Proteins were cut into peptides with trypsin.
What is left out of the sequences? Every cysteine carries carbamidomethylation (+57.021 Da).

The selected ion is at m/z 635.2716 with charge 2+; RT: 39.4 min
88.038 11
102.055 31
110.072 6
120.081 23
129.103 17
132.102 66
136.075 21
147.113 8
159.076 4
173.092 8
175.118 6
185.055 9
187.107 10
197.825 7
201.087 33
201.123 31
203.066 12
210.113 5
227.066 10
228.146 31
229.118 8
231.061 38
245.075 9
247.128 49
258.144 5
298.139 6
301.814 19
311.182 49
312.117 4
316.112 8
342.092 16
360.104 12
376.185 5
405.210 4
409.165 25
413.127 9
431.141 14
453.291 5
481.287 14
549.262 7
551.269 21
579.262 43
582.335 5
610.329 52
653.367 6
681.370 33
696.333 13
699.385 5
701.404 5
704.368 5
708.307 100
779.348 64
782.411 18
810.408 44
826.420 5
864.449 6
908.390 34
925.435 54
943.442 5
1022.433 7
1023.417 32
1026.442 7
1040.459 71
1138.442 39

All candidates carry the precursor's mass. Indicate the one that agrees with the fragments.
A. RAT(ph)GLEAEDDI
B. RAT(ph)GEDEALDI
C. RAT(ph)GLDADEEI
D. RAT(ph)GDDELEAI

A: RAT(ph)GLEAEDDI. Count the b and y ions that match: 10 for A, 6 for B, 5 for C and 4 for D.

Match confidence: 0.99
Matched peaks: 132.102 = y1, 247.128 = y2, 228.146 = b2, 409.165 = b3, 579.262 = b5, 708.307 = b6, 779.348 = b7, 908.390 = b8, 1023.417 = b9, 1138.442 = b10, 229.118 = y2-H2O, 311.182 = b3-H3PO4, 481.287 = b5-H3PO4, 610.329 = b6-H3PO4, 681.370 = b7-H3PO4, 810.408 = b8-H3PO4, 925.435 = b9-H3PO4, 1040.459 = b10-H3PO4, 551.269 = a5, 173.092 = int EA-CO, 201.087 = int EA, 203.066 = int DD-CO, 227.066 = int ED-H2O, 231.061 = int DD, 245.075 = int ED, 316.112 = int AED, 342.092 = int EDD-H2O, 360.104 = int EDD, 431.141 = int AEDD, 88.038 = imm. D, 102.055 = imm. E